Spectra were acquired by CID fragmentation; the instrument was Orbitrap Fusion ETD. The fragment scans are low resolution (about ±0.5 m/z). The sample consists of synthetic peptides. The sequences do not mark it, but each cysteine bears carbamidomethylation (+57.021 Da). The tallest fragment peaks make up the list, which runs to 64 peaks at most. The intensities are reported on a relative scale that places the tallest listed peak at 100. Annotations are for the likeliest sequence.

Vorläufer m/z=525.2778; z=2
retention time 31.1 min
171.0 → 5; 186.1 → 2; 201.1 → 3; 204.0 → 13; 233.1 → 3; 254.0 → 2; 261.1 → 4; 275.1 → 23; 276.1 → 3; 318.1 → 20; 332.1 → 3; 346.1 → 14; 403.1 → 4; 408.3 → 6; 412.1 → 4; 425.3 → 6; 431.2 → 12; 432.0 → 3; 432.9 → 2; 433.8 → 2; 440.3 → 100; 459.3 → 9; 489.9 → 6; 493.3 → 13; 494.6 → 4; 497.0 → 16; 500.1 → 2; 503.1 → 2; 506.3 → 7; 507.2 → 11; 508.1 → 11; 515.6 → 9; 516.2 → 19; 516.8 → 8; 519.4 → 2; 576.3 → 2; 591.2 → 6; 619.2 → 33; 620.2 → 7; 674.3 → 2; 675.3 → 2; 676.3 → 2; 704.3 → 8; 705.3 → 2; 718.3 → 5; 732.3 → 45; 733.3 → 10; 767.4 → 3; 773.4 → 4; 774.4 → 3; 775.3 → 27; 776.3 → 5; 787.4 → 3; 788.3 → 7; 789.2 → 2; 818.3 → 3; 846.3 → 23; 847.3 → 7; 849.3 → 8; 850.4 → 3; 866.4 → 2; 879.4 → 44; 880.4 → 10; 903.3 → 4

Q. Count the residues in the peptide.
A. A total of 10 residues.

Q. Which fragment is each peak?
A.
171.0 b2+
186.1 y2-H2O+
204.0 y2+
275.1 y3+
318.1 b3+
346.1 y4+
403.1 a4+
431.2 b4+
432.0 b4+ isotope
440.3 y8++
459.3 y5+
516.2 precursor-H2O++
591.2 b5+
619.2 y6+
620.2 y6+ isotope
676.3 a6+
704.3 b6+
705.3 b6+ isotope
732.3 y7+
733.3 y7+ isotope
775.3 b7+
776.3 b7+ isotope
846.3 b8+
847.3 b8+ isotope
879.4 y8+
880.4 y8+ isotope
903.3 b9+

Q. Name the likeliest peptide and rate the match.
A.
#1 AVM[Oxidation]LCLAAGK: confident, 99%

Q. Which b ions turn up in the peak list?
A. b2, b3, b4, b5, b6, b7, b8 and b9.

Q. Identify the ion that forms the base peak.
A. m/z 440.3 = y8++; the last 8 residues (MLCLAAGK), charge 2+.